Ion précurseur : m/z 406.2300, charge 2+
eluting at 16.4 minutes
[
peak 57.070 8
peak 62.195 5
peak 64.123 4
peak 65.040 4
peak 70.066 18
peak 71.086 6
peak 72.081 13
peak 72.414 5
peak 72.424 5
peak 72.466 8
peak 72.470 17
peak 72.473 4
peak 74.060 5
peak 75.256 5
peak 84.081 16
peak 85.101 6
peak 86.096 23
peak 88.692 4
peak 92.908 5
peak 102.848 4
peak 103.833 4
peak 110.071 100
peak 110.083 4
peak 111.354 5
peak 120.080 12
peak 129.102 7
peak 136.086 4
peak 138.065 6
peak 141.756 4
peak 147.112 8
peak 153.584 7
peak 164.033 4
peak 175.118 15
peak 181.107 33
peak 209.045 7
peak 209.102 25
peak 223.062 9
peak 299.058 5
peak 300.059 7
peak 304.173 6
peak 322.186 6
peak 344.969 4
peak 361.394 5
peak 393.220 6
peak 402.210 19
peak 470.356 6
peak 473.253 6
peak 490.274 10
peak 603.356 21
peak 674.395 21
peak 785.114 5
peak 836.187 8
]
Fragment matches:
immonium P 70.066
immonium L/I 86.096
immonium H 110.071
immonium F 120.080
y1 175.118
a2 181.107
b2 209.102
b3-H2O 304.173
b3 322.186
b4 393.220
y3-NH3 402.210
y4-NH3 473.253
b5 490.274
y5 603.356
y6 674.395
Leading candidate: HAIAPFR 0.99
Theoretical neutral mass: 810.4501 Da | Error: -5.7 ppm | From protein: DUF1499 domain-containing protein (NITMOv2_0587, A0A0K2G7U0) | Species: Nitrospira moscoviensis | Neutral mass: 810.445 Da | Order not shown by the fragments: none

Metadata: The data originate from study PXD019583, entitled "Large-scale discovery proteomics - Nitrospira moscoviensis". Sample from Nitrospira moscoviensis. Conditions of this sample: run type: fraction series; strain: M-1; genome: NZ_CP011801.1; material: cells; medium: NOB mineral salts medium with nitrite; setting: membrane bioreactor, steady state; extract: soluble protein fraction, high pH reversed-phase fractionated; fraction: high pH fraction 5. The protease used was trypsin. The instrument was Q Exactive.